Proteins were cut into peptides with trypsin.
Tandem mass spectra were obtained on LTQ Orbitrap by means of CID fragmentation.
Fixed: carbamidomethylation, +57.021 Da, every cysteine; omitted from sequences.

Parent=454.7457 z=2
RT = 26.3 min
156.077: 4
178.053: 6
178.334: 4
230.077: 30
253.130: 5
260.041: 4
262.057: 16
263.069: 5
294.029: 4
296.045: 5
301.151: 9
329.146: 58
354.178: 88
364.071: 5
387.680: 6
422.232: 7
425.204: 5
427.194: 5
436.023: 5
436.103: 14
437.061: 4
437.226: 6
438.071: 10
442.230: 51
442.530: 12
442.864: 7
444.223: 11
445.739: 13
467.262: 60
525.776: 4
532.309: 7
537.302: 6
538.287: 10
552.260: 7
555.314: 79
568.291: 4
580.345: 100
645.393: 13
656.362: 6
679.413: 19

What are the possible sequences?
  DNVLITPH, 0.99

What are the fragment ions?
y1 = 156.077; y2 = 253.130; y3 = 354.178; y4 = 467.262; y5 = 580.345; y6 = 679.413; b2 = 230.077; b3 = 329.146; b4 = 442.230; b5 = 555.314; b6 = 656.362; b4-NH3 = 425.204; b5-H2O = 537.302; b5-NH3 = 538.287; a3 = 301.151; prec-H2O++ = 445.739

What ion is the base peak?
m/z 580.345 corresponds to y5, i.e. the last 5 residues (LITPH), charge 1+.

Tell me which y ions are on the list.
y1, y2, y3, y4, y5 and y6.

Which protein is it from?
2-ketogluconate reductase (QU38_11260, A0AA40JMF3), residues 278 to 285 (shared; other genes: 11).